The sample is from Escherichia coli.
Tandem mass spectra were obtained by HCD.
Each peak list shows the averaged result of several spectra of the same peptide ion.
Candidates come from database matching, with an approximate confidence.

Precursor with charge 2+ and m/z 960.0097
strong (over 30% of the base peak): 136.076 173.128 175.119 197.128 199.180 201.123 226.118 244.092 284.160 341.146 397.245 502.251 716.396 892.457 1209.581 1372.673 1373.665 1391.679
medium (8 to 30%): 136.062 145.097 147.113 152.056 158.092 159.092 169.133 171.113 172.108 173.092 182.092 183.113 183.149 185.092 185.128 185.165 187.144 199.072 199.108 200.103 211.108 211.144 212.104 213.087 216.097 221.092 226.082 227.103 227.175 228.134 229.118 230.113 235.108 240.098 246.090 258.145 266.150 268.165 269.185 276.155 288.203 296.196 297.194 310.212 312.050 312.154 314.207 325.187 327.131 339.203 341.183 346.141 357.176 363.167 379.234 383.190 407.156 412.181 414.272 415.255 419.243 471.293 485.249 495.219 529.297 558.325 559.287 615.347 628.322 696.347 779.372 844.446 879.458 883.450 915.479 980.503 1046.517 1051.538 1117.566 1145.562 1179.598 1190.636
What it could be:
1) SLITLPDQATYTGSGPGIK | 99%
Explained intensity: 39%
Order taken from the database: S1-L2, P6-D7, P16-I18
Identified fragments:
Y immonium: 136.076
y_1: 147.113
a_2: 173.128
b_2-H2O: 183.113
b_2: 201.123
int GPG: 212.104
int PGI: 268.165
b_3-H2O: 296.196
b_3: 314.207
int GPGI: 325.187
int PDQ: 341.146
b_4-H2O: 397.245
int PDQA: 412.181
y_4: 414.272
b_4: 415.255
y_5: 471.293
y_6: 558.325
y_7: 615.347
y_14^2: 696.347
y_8: 716.396
y_9: 879.458
y_10: 980.503
y_11: 1051.538
y_12: 1179.598
y_14-H2O: 1373.665
y_14: 1391.679